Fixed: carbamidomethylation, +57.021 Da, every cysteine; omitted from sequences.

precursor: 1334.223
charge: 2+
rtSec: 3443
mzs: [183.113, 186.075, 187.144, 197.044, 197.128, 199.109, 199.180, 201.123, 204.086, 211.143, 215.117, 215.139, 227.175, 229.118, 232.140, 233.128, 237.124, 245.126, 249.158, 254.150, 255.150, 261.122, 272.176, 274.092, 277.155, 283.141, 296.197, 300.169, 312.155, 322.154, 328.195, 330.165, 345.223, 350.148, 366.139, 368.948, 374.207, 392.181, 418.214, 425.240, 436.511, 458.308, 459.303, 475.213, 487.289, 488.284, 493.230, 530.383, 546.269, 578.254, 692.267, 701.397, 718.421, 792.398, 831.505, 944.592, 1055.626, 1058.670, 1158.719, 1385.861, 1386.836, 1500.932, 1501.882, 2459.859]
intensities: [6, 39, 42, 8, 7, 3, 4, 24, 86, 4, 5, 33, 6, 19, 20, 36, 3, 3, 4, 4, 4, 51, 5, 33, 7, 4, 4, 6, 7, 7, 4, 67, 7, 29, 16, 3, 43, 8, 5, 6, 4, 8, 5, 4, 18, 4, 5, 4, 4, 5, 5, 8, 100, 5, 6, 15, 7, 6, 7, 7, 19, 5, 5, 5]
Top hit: TIDIYWLFDDGGLTLLIPYLLGR
Confidence: very strong
Modifications: none
Elemental formula: C129H195N27O34
Calculated monoisotopic mass: 2666.4360 Da
Intensity explained: 45%
Backbone bonds with an ion: 11 of 22
Organism: Homo sapiens
Observed mass: 2666.431 Da
Assignments:
- a2, 187.144
- b2-H2O, 197.128
- b2, 215.139
- y2, 232.140
- b3-H2O, 312.155
- y3-NH3, 328.195
- b3, 330.165
- y3, 345.223
- internal IPY, 374.207
- internal DIY, 392.181
- b4-H2O, 425.240
- y4, 458.308
- internal LIPY, 487.289
- y6-NH3, 701.397
- y6, 718.421
- b6, 792.398
- y7, 831.505
- y8, 944.592
- y10, 1158.719
- y13, 1385.861

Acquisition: Sample organism: Homo sapiens. The study asks whether protein cargo in exosomes stays ubiquitylated, by profiling the proteome and ubiquitylation sites of human urinary exosomes. Exosome proteins were fractionated and analysed as a total proteome. Ubiquitin-remnant peptides were enriched by immunoprecipitation to map ubiquitylation sites and linkage types. The sample: material: urinary exosomes. The protease here was trypsin. Frag. method: HCD.